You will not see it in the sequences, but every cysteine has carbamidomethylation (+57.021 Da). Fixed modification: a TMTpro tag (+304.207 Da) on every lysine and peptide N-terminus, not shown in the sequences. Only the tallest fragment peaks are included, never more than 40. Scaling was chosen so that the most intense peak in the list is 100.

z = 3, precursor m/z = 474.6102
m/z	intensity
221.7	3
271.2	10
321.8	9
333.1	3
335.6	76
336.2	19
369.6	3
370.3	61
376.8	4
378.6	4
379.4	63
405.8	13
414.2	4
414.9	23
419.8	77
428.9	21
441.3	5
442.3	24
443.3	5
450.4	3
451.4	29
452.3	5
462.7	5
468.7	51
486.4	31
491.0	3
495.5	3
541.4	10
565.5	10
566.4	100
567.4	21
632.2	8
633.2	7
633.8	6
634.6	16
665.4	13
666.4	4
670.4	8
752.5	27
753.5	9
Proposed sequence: HVESVDK
Certainty: near certain, 99%
Modifications: only the fixed ones
Molecular formula: C50[13C]14H106N12[15N]4O19
Calculated monoisotopic mass: 1420.8171 Da
Backbone bonds with an ion: 6 of 6
Protein match: Protein scribble homolog (SCRIB, Q14160)
Residues: 13-19
Protein's organism: Homo sapiens
Measured neutral mass: 1420.809 Da
Annotation: 566.4 is y2; 419.8 is b5-H2O 2+; 335.6 is b3 2+; 379.4 is b4 2+; 370.3 is b4-H2O 2+; 468.7 is parent-H2O 3+; 486.4 is b6 2+; 451.4 is y1; 752.5 is y4; 442.3 is b1; 428.9 is b5 2+; 567.4 is y2 isotope; 665.4 is y3; 271.2 is b2 2+; 541.4 is b2; 753.5 is y4 isotope; 670.4 is b3; 441.3 is y5 2+; 443.3 is b1 isotope; 452.3 is y1 isotope; 666.4 is y3 isotope; 414.2 is a1; 376.8 is y4 2+; 491.0 is y6 2+; 221.7 is b1 2+

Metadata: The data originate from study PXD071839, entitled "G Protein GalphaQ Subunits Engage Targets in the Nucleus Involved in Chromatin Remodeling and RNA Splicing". The sample is from Homo sapiens. Sample details: strain: HEK293A; material: cells; extract: streptavidin pulldown of biotinylated proteins; multiplexed conditions: Galphaq(Q209L)-TurboID, Galphaq(wild type)-TurboID, TurboID-CaaX control. Enzyme: trypsin. Setup: Orbitrap Fusion, CID. MS2 resolution: low (0.5 m/z tolerance).